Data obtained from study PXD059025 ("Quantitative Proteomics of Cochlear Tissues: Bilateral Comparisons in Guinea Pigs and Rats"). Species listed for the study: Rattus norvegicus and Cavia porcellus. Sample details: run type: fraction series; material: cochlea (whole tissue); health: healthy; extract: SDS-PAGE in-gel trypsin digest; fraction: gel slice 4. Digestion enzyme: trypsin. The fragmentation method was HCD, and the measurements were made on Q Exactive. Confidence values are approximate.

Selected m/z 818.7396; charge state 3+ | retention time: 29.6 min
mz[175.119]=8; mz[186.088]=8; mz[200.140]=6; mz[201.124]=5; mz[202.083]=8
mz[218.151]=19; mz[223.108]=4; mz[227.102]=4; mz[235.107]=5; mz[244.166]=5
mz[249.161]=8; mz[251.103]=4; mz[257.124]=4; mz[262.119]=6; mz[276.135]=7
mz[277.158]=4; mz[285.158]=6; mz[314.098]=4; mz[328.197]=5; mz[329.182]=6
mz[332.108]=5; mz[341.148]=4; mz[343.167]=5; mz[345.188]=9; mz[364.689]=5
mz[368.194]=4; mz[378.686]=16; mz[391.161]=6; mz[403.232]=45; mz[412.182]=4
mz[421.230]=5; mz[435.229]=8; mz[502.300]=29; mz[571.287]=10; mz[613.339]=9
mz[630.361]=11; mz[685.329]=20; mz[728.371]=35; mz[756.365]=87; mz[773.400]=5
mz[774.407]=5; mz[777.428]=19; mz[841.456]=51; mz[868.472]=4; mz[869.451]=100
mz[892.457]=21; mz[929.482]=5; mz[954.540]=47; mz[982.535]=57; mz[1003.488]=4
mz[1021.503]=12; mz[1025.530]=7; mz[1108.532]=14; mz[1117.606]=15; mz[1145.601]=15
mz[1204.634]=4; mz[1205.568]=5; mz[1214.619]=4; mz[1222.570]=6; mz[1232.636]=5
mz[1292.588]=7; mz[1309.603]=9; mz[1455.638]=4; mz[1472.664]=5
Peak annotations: 186.09 is NA internal; 200.14 is y2-H2O; 201.12 is y2-NH3; 202.08 is SN internal; 218.15 is y2; 223.11 is YS-CO internal; 227.10 is PE internal; 249.16 is IY-CO internal; 251.10 is YS internal; 257.12 is GQA internal; 276.14 is FQ internal; 277.16 is IY internal; 285.16 is QVG internal; 314.10 is SED-H2O internal; 328.20 is y3-H2O; 329.18 is y3-NH3; 332.11 is SED internal; 341.15 is PEN internal; 343.17 is b6^2; 345.19 is b3; 378.69 is b7^2; 391.16 is DFQ internal; 403.23 is y4; 412.18 is PENA internal; 435.23 is b8^2; 502.30 is y5; 571.29 is b5; 613.34 is y6-NH3; 630.36 is y6; 685.33 is b6; 728.37 is a7; 756.37 is b7; 777.43 is y7; 841.46 is a8; 869.45 is b8; 892.46 is y8; 954.54 is a9; 982.54 is b9; 1003.49 is y9-H2O; 1021.50 is y9; 1108.53 is y10; 1117.61 is a10; 1145.60 is b10; 1204.63 is a11; 1214.62 is b11-H2O; 1222.57 is y11; 1232.64 is b11; 1292.59 is y12-NH3; 1309.60 is y12; 1455.64 is y13-NH3; 1472.66 is y13
Peptide: TSRPENAIIYSNSEDFQVGQAK - 99%
Modified residues: none
Molecular formula: C105H164N30O38
Theoretical neutral mass: 2453.1823 Da
Error: +6.0 ppm
From protein: transketolase (TKT, H0UT42)
Protein's organism: Cavia porcellus
Precursor neutral mass: 2453.197 Da
Residues whose order the peaks leave open: T1-R3, P4-E5, G19-Q20, A21-K22